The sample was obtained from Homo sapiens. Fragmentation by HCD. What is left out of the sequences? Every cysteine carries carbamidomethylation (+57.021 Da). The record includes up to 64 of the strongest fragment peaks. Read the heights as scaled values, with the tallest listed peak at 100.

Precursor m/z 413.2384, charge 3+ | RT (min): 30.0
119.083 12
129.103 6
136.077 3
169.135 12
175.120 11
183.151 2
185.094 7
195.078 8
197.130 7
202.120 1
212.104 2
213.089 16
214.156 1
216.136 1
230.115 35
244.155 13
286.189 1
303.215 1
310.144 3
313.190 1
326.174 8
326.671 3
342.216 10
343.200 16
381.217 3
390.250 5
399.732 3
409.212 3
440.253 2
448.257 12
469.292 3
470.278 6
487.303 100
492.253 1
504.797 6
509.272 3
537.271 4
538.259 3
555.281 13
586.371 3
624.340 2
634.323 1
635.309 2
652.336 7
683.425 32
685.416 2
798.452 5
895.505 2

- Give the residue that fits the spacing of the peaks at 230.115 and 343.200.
  The spacing comes out at 113.085. That corresponds to leucine or isoleucine (L/I), residue mass 113.084.

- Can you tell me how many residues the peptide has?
  Its length is 11 residues.

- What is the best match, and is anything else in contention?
  #1 TQLPDPVPSKR [high]

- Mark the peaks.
  487.303 y4, 230.115 b2, 683.425 y6, 343.200 b3, 213.089 b2-NH3, 555.281 b5, 244.155 y4++, 169.135 internal PV-CO, 448.257 y8++, 175.120 y1, 342.216 y6++, 326.174 b3-NH3, 652.336 b6, 197.130 internal PV, 185.094 internal PS, 504.797 y9++, 470.278 y4-NH3, 390.250 y3, 798.452 y7, 537.271 b5-H2O, 310.144 internal PDP, 399.732 y7++, 538.259 b5-NH3, 469.292 y4-H2O, 586.371 y5, 381.217 internal PVPS, 409.212 internal PDPV, 624.340 a6, 895.505 y8, 440.253 b4, 212.104 b2-H2O, 635.309 b6-NH3, 202.120 a2, 303.215 y2, 216.136 internal SK, 286.189 y2-NH3, 313.190 internal PSK, 634.323 b6-H2O